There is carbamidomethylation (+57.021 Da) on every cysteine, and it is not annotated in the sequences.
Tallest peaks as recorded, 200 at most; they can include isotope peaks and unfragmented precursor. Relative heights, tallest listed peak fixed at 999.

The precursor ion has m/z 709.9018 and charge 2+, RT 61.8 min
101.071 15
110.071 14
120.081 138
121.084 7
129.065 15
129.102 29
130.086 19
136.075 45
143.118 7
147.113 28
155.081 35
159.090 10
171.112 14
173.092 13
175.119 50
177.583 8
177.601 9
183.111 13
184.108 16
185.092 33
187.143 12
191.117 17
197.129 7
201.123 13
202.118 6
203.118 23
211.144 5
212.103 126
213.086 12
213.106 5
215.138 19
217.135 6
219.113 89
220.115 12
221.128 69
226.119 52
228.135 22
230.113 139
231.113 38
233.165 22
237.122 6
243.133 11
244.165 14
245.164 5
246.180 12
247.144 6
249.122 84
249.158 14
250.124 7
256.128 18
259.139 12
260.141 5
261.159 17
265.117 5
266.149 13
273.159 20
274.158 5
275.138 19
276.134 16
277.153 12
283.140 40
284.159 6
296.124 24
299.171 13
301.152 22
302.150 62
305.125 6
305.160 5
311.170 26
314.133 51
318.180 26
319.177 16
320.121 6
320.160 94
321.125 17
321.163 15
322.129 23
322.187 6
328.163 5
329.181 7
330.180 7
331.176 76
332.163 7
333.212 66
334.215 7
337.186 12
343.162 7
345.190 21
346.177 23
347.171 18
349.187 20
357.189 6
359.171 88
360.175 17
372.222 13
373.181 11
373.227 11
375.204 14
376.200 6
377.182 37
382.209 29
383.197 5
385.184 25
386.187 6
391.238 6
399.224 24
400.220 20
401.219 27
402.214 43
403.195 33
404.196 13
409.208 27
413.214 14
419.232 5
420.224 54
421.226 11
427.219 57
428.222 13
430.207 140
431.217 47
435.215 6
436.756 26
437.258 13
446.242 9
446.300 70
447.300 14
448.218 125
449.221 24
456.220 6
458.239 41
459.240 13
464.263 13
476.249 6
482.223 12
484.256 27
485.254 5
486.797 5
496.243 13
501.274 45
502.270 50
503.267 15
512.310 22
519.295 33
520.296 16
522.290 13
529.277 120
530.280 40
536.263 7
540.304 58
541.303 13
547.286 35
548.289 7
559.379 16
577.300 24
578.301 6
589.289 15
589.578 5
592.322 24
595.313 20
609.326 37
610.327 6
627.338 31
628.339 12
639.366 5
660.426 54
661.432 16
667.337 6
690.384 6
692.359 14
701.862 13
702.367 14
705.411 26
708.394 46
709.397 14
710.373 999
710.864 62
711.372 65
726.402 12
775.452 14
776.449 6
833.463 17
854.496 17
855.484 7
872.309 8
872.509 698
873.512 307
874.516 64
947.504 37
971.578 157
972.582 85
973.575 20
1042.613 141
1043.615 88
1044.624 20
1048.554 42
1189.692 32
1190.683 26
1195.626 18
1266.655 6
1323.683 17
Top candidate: GATFAVPDTILSVK
ID confidence: very high
Calculated mass: 1417.7817 Da
Share of listed intensity explained: 57%
Backbone bonds with an ion: 12 of 13
From protein: Basement membrane-specific heparan sulfate proteoglycan core protein (PSYICH_LOCUS13547, A0A9P0D2X8)
Location: 1406-1419
Taxon: Psylliodes chrysocephalus
Precursor neutral mass: 1417.789 Da
Residues the ladder does not order: G1-A2
Peak labels:
- a2, 101.071
- immonium F, 120.081
- immonium F isotope, 121.084
- b2, 129.065
- y1-H2O, 129.102
- y1-NH3, 130.086
- internal AV-CO, 143.118
- y1, 147.113
- internal AT-H2O, 155.081
- internal AV, 171.112
- internal AT, 173.092
- internal LS-H2O, 183.111
- internal PD-CO, 185.092
- internal TI-CO, 187.143
- internal FA-CO, 191.117
- internal VP, 197.129
- internal LS, 201.123
- a3, 202.118
- b3-H2O, 212.103
- internal PD, 213.086
- b3-H2O isotope, 213.106
- internal TI, 215.138
- internal FA, 219.113
- internal FA isotope, 220.115
- internal TF-CO, 221.128
- b3, 230.113
- internal TF-H2O, 231.113
- y2, 246.180
- internal TF, 249.122
- internal TF isotope, 250.124
- internal PDT-H2O, 296.124
- internal ATF-H2O, 302.150
- internal PDT, 314.133
- internal FAV, 318.180
- internal ATF, 320.160
- internal ATF isotope, 321.163
- y3, 333.212
- y3 isotope, 334.215
- a4, 349.187
- b4-H2O, 359.171
- b4-H2O isotope, 360.175
- b4, 377.182
- a5, 420.224
- a5 isotope, 421.226
- internal PDTI, 427.219
- internal PDTI isotope, 428.222
- b5-H2O, 430.207
- y8²⁺, 436.756
- y8²⁺ isotope, 437.258
- y4, 446.300
- y4 isotope, 447.300
- b5, 448.218
- b5 isotope, 449.221
- a6, 519.295
- a6 isotope, 520.296
- b6-H2O, 529.277
- b6-H2O isotope, 530.280
- internal PDTIL, 540.304
- internal PDTIL isotope, 541.303
- b6, 547.286
- b6 isotope, 548.289
- y5, 559.379
- internal PDTILS, 627.338
- internal PDTILS isotope, 628.339
- y6, 660.426
- y6 isotope, 661.432
- y7, 775.452
- y7 isotope, 776.449
- y8-H2O, 854.496
- y8-NH3, 855.484
- y8, 872.509
- y8 isotope, 873.512
- y8 2nd isotope, 874.516
- y9, 971.578
- y9 isotope, 972.582
- y10, 1042.613
- y10 isotope, 1043.615
- y10 2nd isotope, 1044.624
- y11, 1189.692

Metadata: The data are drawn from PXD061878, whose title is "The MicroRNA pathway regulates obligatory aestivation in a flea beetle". The sample under study is from Psylliodes chrysocephalus. Experimental condition: material: whole body, adult females (pool of 4). The protease used was trypsin. Fragment spectra were generated by HCD and measured on Q Exactive.